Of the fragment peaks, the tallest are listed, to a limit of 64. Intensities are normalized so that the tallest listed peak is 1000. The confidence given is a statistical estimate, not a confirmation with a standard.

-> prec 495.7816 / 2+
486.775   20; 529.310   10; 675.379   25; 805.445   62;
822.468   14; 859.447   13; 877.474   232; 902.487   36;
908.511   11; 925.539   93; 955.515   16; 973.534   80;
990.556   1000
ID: APHRGRPSL
Certainty: 90%
Mods: none
Formula: C42H71N17O11
Precursor mass error: -3.3 ppm
Bonds covered: 3 of 8
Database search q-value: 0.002
Source protein: Zinc finger protein 764 (ZNF764, Q96H86)
Precursor neutral mass: 989.549 Da
Peak assignments:
486.775   20 <precursor-H2O++>; 529.310   10 <y5>; 675.379   25 <b6>; 805.445   62 <y7-NH3>;
822.468   14 <y7>; 859.447   13 <unknown>; 877.474   232 <unknown>; 902.487   36 <y8-NH3>;
908.511   11 <unknown>; 925.539   93 <unknown>; 955.515   16 <unknown>; 973.534   80 <unknown>;
990.556   1000 <precursor>

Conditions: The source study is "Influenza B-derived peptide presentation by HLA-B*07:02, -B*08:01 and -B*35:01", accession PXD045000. Origin (species): Homo sapiens. Sample details: strain: C1R.B*07:02; material: B-lymphoblastoid cells; genotype: transfected with HLA-B*07:02; treatment: uninfected; extract: HLA class I peptides immunopurified with W6/32 antibody; fraction: pool 8. Protease: none. Mass spectrometer used: Q Exactive.